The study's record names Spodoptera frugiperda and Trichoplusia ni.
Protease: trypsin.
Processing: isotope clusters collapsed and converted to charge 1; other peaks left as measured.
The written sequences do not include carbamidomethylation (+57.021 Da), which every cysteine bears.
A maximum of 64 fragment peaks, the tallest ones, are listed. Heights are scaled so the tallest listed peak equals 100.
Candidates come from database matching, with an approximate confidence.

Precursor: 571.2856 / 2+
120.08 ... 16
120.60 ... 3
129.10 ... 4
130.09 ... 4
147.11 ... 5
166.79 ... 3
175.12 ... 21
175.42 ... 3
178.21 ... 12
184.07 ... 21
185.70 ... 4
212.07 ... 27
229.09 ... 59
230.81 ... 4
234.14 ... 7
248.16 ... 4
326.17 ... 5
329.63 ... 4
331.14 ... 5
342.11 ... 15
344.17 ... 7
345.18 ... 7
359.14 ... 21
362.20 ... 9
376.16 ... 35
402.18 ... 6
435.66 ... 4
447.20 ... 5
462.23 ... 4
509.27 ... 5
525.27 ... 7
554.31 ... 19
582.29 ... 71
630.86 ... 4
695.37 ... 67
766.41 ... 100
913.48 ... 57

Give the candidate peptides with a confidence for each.
NNFALGYQSK
Estimated confidence: secure, 99%

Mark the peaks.
766.41 y(7)+, 582.29 y(5)+, 695.37 y(6)+, 229.09 b(2)+, 913.48 y(8)+, 376.16 b(3)+, 212.07 b(2)-NH3+, 359.14 b(3)-NH3+, 120.08 immonium F, 362.20 y(3)+, 525.27 y(4)+, 234.14 y(2)+, 345.18 y(3)-NH3+, 147.11 y(1)+, 447.20 b(4)+, 462.23 int(LGYQ), 130.09 y(1)-NH3+, 129.10 y(1)-H2O+

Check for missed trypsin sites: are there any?
Missed sites: 0.

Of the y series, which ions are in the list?
y1, y2, y3, y4, y5, y6, y7 and y8.